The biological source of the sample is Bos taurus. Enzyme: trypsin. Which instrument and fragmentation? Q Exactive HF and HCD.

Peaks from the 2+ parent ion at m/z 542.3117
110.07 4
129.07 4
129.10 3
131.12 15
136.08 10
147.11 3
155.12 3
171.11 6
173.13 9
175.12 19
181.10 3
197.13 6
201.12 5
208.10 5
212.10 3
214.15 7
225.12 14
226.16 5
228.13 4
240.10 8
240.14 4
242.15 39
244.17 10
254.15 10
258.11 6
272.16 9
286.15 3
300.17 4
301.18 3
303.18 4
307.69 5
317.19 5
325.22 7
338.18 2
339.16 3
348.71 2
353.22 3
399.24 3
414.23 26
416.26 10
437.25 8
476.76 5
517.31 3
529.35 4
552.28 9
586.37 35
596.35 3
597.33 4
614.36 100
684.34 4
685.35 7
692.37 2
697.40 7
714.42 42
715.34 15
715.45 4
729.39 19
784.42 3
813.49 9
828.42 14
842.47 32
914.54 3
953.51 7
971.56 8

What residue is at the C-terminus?
It is arginine (R).

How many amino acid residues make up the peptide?
It has 9 residues.

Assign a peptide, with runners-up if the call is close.
1) LQDLPTQLR, probability 95%

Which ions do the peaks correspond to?
y1+ at 175.12 | a2+ at 214.15 | b2-NH3+ at 225.12 | b2+ at 242.15 | y5++ at 307.69 | b3-H2O+ at 339.16 | y3-NH3+ at 399.24 | y3+ at 416.26 | y8-H2O++ at 476.76 | y4+ at 517.31 | y5-H2O+ at 596.35 | y5-NH3+ at 597.33 | y5+ at 614.36 | y7+ at 842.47 | y8-NH3+ at 953.51